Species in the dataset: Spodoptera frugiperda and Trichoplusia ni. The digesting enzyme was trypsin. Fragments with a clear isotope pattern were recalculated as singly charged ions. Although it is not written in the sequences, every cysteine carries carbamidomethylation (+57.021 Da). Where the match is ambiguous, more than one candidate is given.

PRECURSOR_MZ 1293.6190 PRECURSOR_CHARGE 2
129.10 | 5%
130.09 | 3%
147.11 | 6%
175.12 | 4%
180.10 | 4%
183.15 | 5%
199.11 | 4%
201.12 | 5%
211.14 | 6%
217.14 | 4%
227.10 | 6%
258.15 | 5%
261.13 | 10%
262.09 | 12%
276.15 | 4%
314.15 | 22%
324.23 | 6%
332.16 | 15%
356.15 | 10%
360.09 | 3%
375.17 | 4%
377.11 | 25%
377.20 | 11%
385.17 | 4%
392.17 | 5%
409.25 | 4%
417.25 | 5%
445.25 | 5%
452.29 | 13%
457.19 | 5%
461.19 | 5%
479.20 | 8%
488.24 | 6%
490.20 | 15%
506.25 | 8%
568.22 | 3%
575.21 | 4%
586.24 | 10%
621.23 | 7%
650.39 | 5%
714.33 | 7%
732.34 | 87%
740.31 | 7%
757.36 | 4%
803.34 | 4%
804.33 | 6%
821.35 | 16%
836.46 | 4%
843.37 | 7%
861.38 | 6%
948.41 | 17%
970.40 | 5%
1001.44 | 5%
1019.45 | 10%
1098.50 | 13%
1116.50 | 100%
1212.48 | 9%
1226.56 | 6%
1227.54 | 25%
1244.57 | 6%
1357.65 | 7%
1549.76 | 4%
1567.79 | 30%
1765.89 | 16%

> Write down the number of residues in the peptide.
It contains 23 residues.

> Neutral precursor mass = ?
2585.223 Da [(m/z − 1.00728) × 2].

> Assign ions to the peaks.
y1 = 147.11 | y2 = 276.15 | y3 = 377.20 | y4 = 506.25 | y6 = 732.34 | y7 = 861.38 | y8 = 948.41 | y11 = 1244.57 | y12 = 1357.65 | y16 = 1765.89 | b2 = 201.12 | b3 = 332.16 | b4 = 445.25 | b7 = 821.35 | b9 = 1019.45 | b10 = 1116.50 | b14 = 1567.79 | y1-H2O = 129.10 | y1-NH3 = 130.09 | y2-H2O = 258.15 | y4-H2O = 488.24 | y6-H2O = 714.33 | y7-H2O = 843.37 | y11-H2O = 1226.56 | y11-NH3 = 1227.54 | b3-H2O = 314.15 | b7-CH4SO = 757.36 | b7-H2O = 803.34 | b7-NH3 = 804.33 | b9-H2O = 1001.44 | b10-H2O = 1098.50 | a4 = 417.25 | PL-CO internal = 183.15 | PT internal = 199.11 | PL internal = 211.14 | EP internal = 227.10 | IM(+15.99) internal = 261.13 | M(+15.99)N internal = 262.09 | PLL internal = 324.23 | EPE internal = 356.15 | IM(+15.99)N internal = 375.17 | M(+15.99)ND internal = 377.11 | PASE internal = 385.17 | MIM(+15.99) internal = 392.17 | PLLQ internal = 452.29 | PEET internal = 457.19 | SMIM(+15.99) internal = 479.20 | IM(+15.99)ND internal = 490.20 | PEETE internal = 586.24 | PTPLLQ internal = 650.39

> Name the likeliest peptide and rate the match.
* LSMIM(+15.99)NDPTPLLQPASEPEETEK, probability 0.99

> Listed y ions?
y1, y2, y3, y4, y6, y7, y8, y11, y12 and y16.

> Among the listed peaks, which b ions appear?
b2, b3, b4, b7, b9, b10 and b14.

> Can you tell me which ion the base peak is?
Identity of m/z 1116.50: b10 - the first 10 residues (LSMIMNDPTP), charge 1+.